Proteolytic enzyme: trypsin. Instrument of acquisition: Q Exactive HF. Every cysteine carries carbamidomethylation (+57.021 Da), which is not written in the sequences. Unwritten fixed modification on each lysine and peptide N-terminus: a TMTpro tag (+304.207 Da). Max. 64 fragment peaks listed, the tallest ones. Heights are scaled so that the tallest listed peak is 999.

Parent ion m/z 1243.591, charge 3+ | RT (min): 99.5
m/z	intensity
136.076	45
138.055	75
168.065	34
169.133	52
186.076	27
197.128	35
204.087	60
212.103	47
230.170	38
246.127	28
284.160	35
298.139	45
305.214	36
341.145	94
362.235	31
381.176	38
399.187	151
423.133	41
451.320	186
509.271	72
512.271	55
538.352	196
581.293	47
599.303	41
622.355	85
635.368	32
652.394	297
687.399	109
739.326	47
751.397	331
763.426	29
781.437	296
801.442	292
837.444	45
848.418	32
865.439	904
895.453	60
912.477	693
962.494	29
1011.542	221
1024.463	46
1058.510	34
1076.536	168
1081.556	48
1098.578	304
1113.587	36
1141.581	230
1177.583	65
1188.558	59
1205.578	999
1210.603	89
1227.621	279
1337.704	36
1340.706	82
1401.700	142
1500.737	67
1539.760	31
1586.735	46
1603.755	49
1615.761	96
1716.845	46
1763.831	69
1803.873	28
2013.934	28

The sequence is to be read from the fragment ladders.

The uncharged mass of the precursor at m/z 1243.591 (3+) is 3727.751 Da.

The y series is read from the C-terminus and starts from water plus a proton (19.018):
y1 451.320: +432.302 = K(+304.21)
y2 538.352: +87.032 = S
y3 652.394: +114.042 = N
y4 781.437: +129.043 = E
y5 912.477: +131.040 = M
y6 1011.542: +99.065 = V
y7 1098.578: +87.036 = S
y8 1227.621: +129.043 = E
y9 1340.706: +113.085 = L/I
y10 1500.737: +160.031 = C(+57.02)
y11 1615.761: +115.024 = D
From the last y ion to the intact peptide (MH+): 2113.00 = an unassigned stretch

With a proton (1.007) as the starting point, the b ladder from the N-terminus reads:
b1 362.235: +361.228 = G with the terminal +304.21
b2 509.271: +147.036 = M(+15.99)
b3 622.355: +113.084 = L/I
b4 751.397: +129.042 = E
b5 865.439: +114.042 = N
b6 962.494: +97.055 = P
b7 1076.536: +114.042 = N
b8 1205.578: +129.042 = E
b10 1401.700: +196.122 = perhaps P + V (order unknown)
b12 1603.755: +202.055 = perhaps D + S (order unknown)
b13 1716.845: +113.090 = L/I
b14 1803.873: +87.028 = S

Joining the ladders at b 1803.873 and y 1615.761: 310.13 = perhaps F + Y (order unknown)

Reading, N- to C-terminus: GM[Oxidation]LENPNE<gap 196.122><gap 202.055>LS<gap 310.13>DCLESVMENSK (unresolved stretches are given as masses). Each L may be isoleucine.

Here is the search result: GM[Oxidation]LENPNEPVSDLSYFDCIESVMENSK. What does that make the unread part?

196.122 = PV (calculated 196.121)
202.055 = SD (calculated 202.059)
310.13 = YF (calculated 310.132)
Peptide mass: 3727.755 Da (calculated).

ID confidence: 0.99
Assignments: y1 (451.320); y2 (538.352); y3 (652.394); y4 (781.437); y5 (912.477); y6 (1011.542); y7 (1098.578); y8 (1227.621); y9 (1340.706); y10 (1500.737); y11 (1615.761); b1 (362.235); b2 (509.271); b3 (622.355); b4 (751.397); b5 (865.439); b6 (962.494); b7 (1076.536); b8 (1205.578); b10 (1401.700); b12 (1603.755); b13 (1716.845); b14 (1803.873); y3-NH3 (635.368); y4-H2O (763.426); y5-NH3 (895.453); y7-NH3 (1081.556); y8-NH3 (1210.603); b4-CH4SO (687.399); b5-CH4SO (801.442); b5-NH3 (848.418); b8-CH4SO (1141.581); b8-NH3 (1188.558); b10-CH4SO (1337.704); b12-CH4SO (1539.760); b12-NH3 (1586.735); a5 (837.444); a8 (1177.583); internal PV-CO (169.133); internal PV (197.128); internal NP (212.103); internal PVS (284.160); internal ENP (341.145); internal PVSD (399.187); internal FDC (423.133); internal PVSDL (512.271); internal PVSDLS (599.303); immonium Y (136.076); whole tag (305.214)